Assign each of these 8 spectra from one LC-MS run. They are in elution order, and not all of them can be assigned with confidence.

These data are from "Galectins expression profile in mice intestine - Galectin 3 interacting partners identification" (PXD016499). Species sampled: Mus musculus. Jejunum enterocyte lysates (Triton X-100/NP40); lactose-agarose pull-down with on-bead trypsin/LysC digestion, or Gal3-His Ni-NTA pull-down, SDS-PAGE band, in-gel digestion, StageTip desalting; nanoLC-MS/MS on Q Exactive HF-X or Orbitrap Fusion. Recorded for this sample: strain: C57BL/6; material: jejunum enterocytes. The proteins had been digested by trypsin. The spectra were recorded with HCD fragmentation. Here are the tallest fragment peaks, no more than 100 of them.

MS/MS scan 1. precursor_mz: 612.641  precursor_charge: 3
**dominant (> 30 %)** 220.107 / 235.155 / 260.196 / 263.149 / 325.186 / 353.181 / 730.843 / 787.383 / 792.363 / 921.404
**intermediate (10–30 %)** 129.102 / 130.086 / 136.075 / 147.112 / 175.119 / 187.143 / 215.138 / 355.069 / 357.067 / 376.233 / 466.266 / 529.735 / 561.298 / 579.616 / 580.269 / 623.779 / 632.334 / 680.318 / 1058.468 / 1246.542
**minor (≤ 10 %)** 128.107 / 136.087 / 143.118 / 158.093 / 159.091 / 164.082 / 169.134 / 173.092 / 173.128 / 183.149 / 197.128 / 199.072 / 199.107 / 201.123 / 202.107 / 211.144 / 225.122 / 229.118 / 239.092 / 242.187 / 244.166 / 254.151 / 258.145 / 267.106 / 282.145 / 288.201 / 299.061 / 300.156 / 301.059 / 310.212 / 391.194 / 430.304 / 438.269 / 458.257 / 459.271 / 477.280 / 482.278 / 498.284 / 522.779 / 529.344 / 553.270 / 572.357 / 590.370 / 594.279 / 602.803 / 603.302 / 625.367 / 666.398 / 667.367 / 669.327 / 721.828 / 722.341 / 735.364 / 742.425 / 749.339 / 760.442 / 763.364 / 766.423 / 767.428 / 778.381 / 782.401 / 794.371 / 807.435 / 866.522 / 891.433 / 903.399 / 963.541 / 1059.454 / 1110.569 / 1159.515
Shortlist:
#1 [+26.0157]-VHITLSTHEC[+57.0215]AGLSER (confidence 70%)
#2 anything else (confidence 30%)
Identified fragments: 175.119: y1 +R, 391.194: y3 +SE, 561.298: y5 +GL, 632.334: y6 +A, 792.363: y7 +C[+57.0215], 921.404: y8 +E, 1058.468: y9 +H, 529.735: y9^2, 1159.515: y10 +T, 580.269: y10^2, 1246.542: y11 +S, 623.779: y11^2, 680.318: y12^2 +L, 730.843: y13^2 +T, 787.383: y14^2 +I, 263.149: b2 +[+26.0157]-VH, 376.233: b3 +I, 477.280: b4 +T, 590.370: b5 +L, 458.257: b8^2 +STH, 522.779: b9^2 +E, 158.093: y1-NH3, 903.399: y8-H2O, 721.828: y13-H2O^2, 778.381: y14-H2O^2, 459.271: b4-H2O, 572.357: b5-H2O, 760.442: b7-H2O, 235.155: a2, 173.128: int(LS-CO), 187.143: int(IT-CO), 197.128: int(IT-H2O), 201.123: int(LS), 215.138: int(IT), 258.145: int(GLS), 267.106: int(HE)

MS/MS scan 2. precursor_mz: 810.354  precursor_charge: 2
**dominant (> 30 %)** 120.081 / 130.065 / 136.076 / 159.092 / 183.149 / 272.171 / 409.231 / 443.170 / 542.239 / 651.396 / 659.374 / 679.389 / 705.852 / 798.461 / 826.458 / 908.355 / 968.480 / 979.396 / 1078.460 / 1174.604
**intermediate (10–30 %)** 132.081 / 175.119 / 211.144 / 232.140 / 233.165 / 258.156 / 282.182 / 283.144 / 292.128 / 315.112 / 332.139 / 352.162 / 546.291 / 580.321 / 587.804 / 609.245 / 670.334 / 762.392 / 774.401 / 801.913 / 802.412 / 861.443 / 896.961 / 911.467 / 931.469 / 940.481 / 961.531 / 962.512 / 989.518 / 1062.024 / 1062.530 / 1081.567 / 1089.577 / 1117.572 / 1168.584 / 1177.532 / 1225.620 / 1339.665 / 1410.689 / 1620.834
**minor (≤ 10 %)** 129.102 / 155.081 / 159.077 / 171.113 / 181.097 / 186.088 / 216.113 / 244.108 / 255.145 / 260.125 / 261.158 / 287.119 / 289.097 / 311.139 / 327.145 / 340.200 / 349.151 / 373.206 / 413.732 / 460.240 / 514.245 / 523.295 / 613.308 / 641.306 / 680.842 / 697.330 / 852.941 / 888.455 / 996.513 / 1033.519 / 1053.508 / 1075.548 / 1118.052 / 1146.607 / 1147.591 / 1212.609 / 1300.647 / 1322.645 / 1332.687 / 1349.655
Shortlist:
#1 [+26.0157]-AGC[+57.0215]QVVAPSDMMDGR (confidence 85%)
#2 anything else (confidence 15%)
Identified fragments: 175.119: y1 +R, 232.140: y2 +G, 609.245: y5 +MMD, 908.355: y8 +PSD, 979.396: y9 +A, 1078.460: y10 +V, 1177.532: y11 +V, 155.081: b2 +[+26.0157]-AG, 315.112: b3 +C[+57.0215], 443.170: b4 +Q, 542.239: b5 +V, 641.306: b6 +V, 287.119: a3, 514.245: a5, 613.308: a6

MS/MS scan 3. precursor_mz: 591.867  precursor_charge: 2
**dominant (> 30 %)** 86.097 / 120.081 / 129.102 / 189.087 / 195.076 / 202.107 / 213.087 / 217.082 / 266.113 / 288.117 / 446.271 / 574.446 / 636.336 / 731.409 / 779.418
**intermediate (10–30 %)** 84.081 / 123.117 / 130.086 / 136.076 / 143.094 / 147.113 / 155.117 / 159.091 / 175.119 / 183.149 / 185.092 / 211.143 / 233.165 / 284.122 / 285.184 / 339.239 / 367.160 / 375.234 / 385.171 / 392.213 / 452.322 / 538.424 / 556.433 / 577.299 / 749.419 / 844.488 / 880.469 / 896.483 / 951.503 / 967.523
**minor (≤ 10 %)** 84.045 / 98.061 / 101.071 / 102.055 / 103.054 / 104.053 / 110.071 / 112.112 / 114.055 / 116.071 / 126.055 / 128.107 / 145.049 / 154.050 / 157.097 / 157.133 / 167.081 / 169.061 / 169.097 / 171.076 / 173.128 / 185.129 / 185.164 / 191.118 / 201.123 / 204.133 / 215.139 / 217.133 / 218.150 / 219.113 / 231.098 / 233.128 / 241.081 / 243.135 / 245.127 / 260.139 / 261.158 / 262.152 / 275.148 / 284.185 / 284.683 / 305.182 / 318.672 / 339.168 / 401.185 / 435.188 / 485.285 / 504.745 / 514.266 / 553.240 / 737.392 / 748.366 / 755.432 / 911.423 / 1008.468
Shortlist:
#1 [+26.0157]-ALKIPAMTIAK (confidence 55%)
#2 anything else (confidence 45%)
Identified fragments: 147.113: y1 +K, 218.150: y2 +A, 731.409: y7, 844.488: y8 +I, 98.061: b1 +[+26.0157]-A, 211.143: b2 +L, 339.239: b3 +K, 452.322: b4 +I, 129.102: y1-H2O, 130.086: y1-NH3, 201.123: y2-NH3, 183.149: a2, 84.081: Imm-K-NH3, 86.097: Imm-L/I, 104.053: Imm-M

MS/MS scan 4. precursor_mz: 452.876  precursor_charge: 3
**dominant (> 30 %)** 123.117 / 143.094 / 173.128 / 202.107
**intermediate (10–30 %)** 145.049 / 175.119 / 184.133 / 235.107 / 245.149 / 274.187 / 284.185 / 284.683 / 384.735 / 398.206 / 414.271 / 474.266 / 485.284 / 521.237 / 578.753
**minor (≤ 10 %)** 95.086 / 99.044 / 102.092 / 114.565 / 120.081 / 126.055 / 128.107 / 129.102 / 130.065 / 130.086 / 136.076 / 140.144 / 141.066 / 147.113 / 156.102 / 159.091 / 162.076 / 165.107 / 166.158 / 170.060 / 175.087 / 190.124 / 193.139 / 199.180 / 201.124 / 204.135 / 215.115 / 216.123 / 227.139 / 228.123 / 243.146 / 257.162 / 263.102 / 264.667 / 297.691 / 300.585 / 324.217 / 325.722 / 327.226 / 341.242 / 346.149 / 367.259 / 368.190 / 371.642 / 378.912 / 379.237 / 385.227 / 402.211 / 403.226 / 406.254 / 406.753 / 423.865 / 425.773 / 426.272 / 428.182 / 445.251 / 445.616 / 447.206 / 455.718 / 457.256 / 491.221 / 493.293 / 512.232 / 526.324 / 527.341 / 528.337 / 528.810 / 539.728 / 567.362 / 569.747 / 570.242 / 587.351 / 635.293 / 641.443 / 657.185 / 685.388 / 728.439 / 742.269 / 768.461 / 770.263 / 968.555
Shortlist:
#1 SLDMDGIIAEVR plus a calcium ion in place of two protons (+37.947 Da), site not determined (confidence 90%)
Identified fragments: 175.119: y1 +R, 274.187: y2 +V, 403.226: y3 +E, 474.266: y4 +A, 587.351: y5 +I, 455.718: y8^2 +D[+37.9469]GI, 521.237: y9^2 +M, 578.753: y10^2 +D, 635.293: y11^2 +L, 423.865: y11^3, 201.124: b2 +SL, 657.185: b6, 770.263: b7 +I, 257.162: y2-NH3, 512.232: y9-H2O^2, 569.747: y10-H2O^2, 570.242: y10-NH3^2, 173.128: a2, 742.269: a7

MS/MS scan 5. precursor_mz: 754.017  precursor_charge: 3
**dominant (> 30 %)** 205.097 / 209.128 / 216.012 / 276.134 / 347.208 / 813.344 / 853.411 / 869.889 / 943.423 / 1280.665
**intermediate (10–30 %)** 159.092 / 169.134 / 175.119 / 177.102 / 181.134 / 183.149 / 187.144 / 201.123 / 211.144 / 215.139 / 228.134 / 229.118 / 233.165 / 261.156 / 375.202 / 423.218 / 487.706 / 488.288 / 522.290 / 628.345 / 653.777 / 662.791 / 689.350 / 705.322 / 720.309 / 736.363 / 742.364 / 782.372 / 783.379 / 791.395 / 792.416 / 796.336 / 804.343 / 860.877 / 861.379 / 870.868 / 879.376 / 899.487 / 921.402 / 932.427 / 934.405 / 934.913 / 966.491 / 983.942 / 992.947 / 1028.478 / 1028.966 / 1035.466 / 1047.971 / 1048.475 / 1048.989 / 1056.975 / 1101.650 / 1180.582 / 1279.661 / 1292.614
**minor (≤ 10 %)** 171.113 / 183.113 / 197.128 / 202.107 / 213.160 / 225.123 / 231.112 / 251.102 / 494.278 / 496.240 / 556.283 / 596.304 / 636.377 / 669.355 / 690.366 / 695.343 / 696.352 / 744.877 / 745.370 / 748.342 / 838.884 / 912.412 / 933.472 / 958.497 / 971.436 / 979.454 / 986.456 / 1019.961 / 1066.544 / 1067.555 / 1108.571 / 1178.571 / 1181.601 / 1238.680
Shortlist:
#1 FGAVFLWDTGSSVGEITGHNK plus a calcium ion in place of two protons (+37.947 Da), site not determined (confidence 90%)
Identified fragments: 261.156: y2 +NK, 556.283: y5 +TGH, 720.309: y14^2, 813.344: y15^2 +W, 869.889: y16^2 +L, 943.423: y17^2 +F, 992.947: y18^2 +V, 1028.478: y19^2 +A, 1056.975: y20^2 +G, 205.097: b2 +FG, 276.134: b3 +A, 375.202: b4 +V, 804.343: y15-H2O^2, 860.877: y16-H2O^2, 861.379: y16-NH3^2, 934.913: y17-NH3^2, 983.942: y18-H2O^2, 1019.961: y19-NH3^2, 1047.971: y20-H2O^2, 177.102: a2, 347.208: a4, 748.342: precursor-NH3^3, 228.134: int(GAV), 159.092: Imm-W, 1048.475: y20-H2O^2 13C

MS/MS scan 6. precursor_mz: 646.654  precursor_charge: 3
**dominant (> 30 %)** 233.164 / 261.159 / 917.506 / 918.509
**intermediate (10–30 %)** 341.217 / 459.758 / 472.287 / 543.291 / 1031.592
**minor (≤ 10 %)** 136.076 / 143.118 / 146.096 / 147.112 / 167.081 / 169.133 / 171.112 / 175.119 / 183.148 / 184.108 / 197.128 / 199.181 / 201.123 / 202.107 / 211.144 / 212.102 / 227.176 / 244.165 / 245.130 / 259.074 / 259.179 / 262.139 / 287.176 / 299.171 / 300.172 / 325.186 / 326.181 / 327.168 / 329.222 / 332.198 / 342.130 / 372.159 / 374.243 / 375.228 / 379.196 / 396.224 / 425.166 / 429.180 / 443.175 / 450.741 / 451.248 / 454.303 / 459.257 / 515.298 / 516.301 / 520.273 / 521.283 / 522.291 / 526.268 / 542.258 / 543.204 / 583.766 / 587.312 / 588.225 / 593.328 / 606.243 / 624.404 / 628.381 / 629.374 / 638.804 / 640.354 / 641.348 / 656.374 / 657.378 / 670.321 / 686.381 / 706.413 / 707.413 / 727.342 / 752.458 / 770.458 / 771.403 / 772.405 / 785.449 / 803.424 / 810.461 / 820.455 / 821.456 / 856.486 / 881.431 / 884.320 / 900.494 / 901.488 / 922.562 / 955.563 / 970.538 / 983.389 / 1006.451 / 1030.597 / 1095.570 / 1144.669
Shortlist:
#1 [+26.0157]-EGETYYDVVAVVDPVTR (confidence 40%)
#2 anything else (confidence 60%)
Identified fragments: 175.119: y1 +R, 375.228: y3 +VT, 472.287: y4 +P, 587.312: y5 +D, 686.381: y6 +V, 785.449: y7 +V, 856.486: y8 +A, 955.563: y9 +V, 342.130: b3 +[+26.0157]-EGE, 443.175: b4 +T, 606.243: b5 +Y, 884.320: b7 +YD, 983.389: b8 +V, 425.166: b4-H2O, 588.225: b5-H2O, 136.076: Imm-Y

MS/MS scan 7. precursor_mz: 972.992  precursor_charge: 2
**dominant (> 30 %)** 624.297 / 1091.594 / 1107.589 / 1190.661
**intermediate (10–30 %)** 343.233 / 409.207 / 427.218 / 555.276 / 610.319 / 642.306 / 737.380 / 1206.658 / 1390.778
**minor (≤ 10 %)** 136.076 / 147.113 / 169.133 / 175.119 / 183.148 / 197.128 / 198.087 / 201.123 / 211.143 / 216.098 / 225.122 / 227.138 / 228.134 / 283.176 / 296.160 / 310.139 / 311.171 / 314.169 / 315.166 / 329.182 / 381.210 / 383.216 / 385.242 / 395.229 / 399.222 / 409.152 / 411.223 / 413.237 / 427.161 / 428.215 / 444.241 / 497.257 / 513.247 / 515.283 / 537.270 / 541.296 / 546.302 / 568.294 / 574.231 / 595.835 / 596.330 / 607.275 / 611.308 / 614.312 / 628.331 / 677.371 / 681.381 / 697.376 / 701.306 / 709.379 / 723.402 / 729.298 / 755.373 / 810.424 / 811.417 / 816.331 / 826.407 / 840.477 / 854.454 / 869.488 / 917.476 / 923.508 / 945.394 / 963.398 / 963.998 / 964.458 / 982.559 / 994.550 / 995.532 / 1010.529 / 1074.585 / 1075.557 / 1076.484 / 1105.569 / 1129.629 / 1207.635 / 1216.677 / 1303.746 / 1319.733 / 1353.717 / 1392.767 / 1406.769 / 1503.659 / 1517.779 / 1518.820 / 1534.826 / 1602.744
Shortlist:
#1 C[+39.9949]VTTFHSFLPLC[+57.0215]GVPVK (confidence 35%)
#2 anything else (confidence 65%)
Identified fragments: 147.113: y1 +K, 343.233: y3 +PV, 869.488: y8, 982.559: y9 +L, 1129.629: y10 +F, 1216.677: y11 +S, 1353.717: y12 +H, 677.371: y12^2, 729.298: b6, 816.331: b7 +S, 963.398: b8 +F, 1076.484: b9 +L, 1503.659: b13, 1602.744: b14 +V, 427.161: b4-H2O, 574.231: b5-H2O, 945.394: b8-H2O, 701.306: a6, 963.998: precursor-H2O^2, 964.458: precursor-NH3^2

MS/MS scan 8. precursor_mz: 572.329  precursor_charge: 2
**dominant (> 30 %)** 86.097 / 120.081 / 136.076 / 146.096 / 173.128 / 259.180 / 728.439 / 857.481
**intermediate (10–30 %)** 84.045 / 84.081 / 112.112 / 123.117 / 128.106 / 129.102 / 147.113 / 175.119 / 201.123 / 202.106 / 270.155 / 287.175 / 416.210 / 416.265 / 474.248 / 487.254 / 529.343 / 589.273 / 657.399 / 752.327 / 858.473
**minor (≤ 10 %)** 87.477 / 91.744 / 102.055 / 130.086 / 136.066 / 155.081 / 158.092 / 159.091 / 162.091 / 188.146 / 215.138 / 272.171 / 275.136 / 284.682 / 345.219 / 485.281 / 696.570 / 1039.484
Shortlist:
#1 [+26.0157]-IFEAQIAGLR (confidence 85%)
#2 anything else (confidence 15%)
Identified fragments: 175.119: y1 +R, 345.219: y3 +GL, 416.265: y4 +A, 529.343: y5 +I, 657.399: y6 +Q, 728.439: y7 +A, 857.481: y8 +E, 287.175: b2 +[+26.0157]-IF, 416.210: b3 +E, 487.254: b4 +A, 158.092: y1-NH3, 112.112: a1, 259.180: a2, 84.045: Imm-E-H2O, 86.097: Imm-L/I, 102.055: Imm-E, 120.081: Imm-F